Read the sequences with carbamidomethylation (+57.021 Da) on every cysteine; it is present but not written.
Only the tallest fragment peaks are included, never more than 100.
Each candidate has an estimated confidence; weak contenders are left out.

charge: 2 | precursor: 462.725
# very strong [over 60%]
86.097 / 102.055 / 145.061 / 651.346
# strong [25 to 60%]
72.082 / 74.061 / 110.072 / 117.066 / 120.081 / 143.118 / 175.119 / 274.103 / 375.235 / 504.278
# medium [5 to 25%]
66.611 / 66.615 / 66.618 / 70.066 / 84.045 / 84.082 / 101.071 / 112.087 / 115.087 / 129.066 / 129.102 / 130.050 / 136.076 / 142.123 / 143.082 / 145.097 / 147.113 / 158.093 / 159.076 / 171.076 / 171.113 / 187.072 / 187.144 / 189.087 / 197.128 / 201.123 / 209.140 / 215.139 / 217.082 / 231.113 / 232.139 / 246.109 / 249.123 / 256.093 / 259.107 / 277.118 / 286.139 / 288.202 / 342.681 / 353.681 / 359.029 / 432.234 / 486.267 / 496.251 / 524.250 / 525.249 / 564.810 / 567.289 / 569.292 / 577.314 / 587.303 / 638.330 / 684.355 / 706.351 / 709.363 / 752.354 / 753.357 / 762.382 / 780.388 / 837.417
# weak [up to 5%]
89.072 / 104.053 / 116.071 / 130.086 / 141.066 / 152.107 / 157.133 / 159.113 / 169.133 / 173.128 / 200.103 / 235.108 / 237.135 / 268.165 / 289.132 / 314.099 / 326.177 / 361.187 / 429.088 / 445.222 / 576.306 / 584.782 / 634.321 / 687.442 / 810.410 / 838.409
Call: SGEFESIR (prob. 99%)
Elemental formula: C39H61N11O15; Intensity explained: 46%; Backbone bonds with an ion: 7 of 7; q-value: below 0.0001
Annotated peaks: {"86.097": "Imm-L/I", "102.055": "Imm-E", "145.061": "b2", "651.346": "y5", "175.119": "y1", "375.235": "y3", "504.278": "y4", "120.081": "Imm-F", "117.066": "a2", "274.103": "b3", "780.388": "y6", "84.045": "Imm-E-H2O", "158.093": "y1-NH3", "288.202": "y2", "486.267": "y4-H2O", "837.417": "y7", "762.382": "y6-H2O", "256.093": "b3-H2O", "112.087": "Imm-R-NH3", "246.109": "a3", "326.177": "y5(2+)", "634.321": "y5-NH3"}

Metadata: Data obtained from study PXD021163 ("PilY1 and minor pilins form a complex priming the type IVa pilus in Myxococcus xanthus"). The sample was prepared from Myxococcus xanthus DK 1622. Conditions of this sample: strain: DK1622 derivative. Enzyme: trypsin. Acquisition was done on Q Exactive.